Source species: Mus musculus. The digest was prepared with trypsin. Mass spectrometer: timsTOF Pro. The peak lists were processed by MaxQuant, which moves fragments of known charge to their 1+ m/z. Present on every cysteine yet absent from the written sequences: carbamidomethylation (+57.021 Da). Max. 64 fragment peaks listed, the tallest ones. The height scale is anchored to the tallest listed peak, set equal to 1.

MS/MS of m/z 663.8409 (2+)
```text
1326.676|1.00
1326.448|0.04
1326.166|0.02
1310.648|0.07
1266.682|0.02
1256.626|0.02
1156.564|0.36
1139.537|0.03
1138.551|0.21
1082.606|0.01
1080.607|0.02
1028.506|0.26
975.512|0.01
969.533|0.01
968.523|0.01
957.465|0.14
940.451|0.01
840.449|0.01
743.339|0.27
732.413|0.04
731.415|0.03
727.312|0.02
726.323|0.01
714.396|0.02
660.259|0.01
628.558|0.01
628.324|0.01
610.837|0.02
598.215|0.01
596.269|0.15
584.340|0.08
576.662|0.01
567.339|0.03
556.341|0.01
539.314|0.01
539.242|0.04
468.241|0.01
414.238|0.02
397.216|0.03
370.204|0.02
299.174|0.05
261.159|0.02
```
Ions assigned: 261.159: y2+ +NK; 539.242: y4+ +DY; 596.269: y5+ +G; 743.339: y6+ +F; 957.465: y7+ +K[hydroxyisobutyryl]; 1028.506: y8+ +A; 1156.564: y9+ +Q; 628.324: y10++ +V; 299.174: b3+ +AVQ; 370.204: b4+ +A; 584.340: b5+ +K[hydroxyisobutyryl]; 731.415: b6+ +F; 726.323: y6-NH3+; 940.451: y7-NH3+; 1138.551: y9-H2O+; 1139.537: y9-NH3+; 714.396: b6-NH3+; 1326.676: precursor+; 414.238: internal QAK[hydroxyisobutyryl]
Top hit: AVQAK[hydroxyisobutyryl]FGDYNK
Probability: 90%
Modifications: hydroxyisobutyrylation on K5 | Molecular formula: C60H91N15O19 | Monoisotopic mass: 1325.6616 Da | Mass error: +4.3 ppm | Intensity explained: 85% | Bonds covered: 8 of 10 | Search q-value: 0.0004 | Precursor neutral mass: 1325.667 Da